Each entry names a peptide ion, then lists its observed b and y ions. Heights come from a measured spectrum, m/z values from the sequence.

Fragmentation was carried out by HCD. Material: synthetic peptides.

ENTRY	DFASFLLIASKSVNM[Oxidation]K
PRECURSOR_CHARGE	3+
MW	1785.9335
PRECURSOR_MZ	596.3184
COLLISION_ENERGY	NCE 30
Peak m/z	height	Ion
147.113	0.07	y1
263.103	0.76	b2
294.148	0.04	y2
334.140	0.16	b3
408.191	0.04	y3
421.172	0.04	b4
440.731	0.02	y8++
497.273	0.12	y9++
553.816	0.17	y10++
594.292	0.13	y5
610.358	0.23	y11++
683.892	0.22	y12++
727.408	0.80	y13++
762.926	1.00	y14++
809.419	0.21	y7
880.456	0.45	y8
993.540	0.34	y9
1106.624	0.17	y10
END

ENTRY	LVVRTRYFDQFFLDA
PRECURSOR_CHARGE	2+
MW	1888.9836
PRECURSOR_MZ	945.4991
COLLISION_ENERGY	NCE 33
Peak m/z	height	Ion
205.082	0.04	y2
213.160	0.06	b2
312.228	0.01	b3
318.166	0.02	y3
465.234	0.01	y4
468.329	0.03	b4
518.309	0.02	b8++
569.377	0.01	b5
575.822	1.00	b9++
639.851	0.07	b10++
713.385	0.07	b11++
725.478	0.02	b6
740.361	0.03	y6
786.920	0.13	b12++
789.889	0.01	y12++
839.423	0.01	y13++
843.462	0.10	b13++
888.957	0.01	y14++
900.975	1.00	b14++
1150.637	0.12	b9
1422.669	0.02	y11
END

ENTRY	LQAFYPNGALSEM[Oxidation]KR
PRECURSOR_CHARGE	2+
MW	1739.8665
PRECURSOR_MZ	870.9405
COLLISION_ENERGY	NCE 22
Peak m/z	height	Ion
175.119	0.05	y1
242.150	0.15	b2
313.187	0.17	b3
460.255	0.16	b4
559.785	0.08	y10++
623.319	0.25	b5
641.316	0.14	y11++
714.851	0.07	y12++
750.369	0.30	y13++
814.398	0.07	y14++
907.467	0.07	y8
1021.510	0.05	y9
1118.562	1.00	y10
1281.626	0.20	y11
1428.694	0.08	y12
1499.731	0.10	y13
END

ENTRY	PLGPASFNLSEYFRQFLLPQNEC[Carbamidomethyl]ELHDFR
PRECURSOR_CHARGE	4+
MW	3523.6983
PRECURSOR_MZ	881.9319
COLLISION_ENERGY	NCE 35
Peak m/z	height	Ion
175.119	0.12	y1
211.144	0.18	b2
268.166	0.18	b3
287.640	0.06	y4++
322.187	1.00	y2
344.182	0.01	y5++
365.218	0.01	b4
436.255	0.05	b5
437.214	0.12	y3
488.719	0.02	y7++
523.287	0.04	b6
574.273	0.19	y4
610.262	0.02	y9++
674.291	0.01	y10++
687.357	0.19	y5
701.346	0.01	y16+++
722.817	0.12	y11++
750.369	0.01	y17+++
790.399	0.02	b14++
816.400	0.12	y6
854.428	0.05	b15++
897.483	0.02	b9
927.962	0.05	b16++
976.431	0.19	y7
984.504	0.07	b17++
984.515	0.07	b10
1041.046	0.02	b18++
1105.473	0.10	y8
1113.557	0.01	b11
1125.050	0.01	y17++
1206.581	0.03	y18++
1219.516	0.15	y9
1271.103	0.02	y19++
1314.619	0.07	y20++
1347.575	0.05	y10
1371.161	0.01	y21++
1419.681	0.04	b24++
1428.182	0.03	y22++
1444.627	0.23	y11
1501.716	0.03	y23++
1545.232	0.02	y24++
1557.711	0.03	y12
1580.751	0.02	y25++
1945.922	0.01	y15
END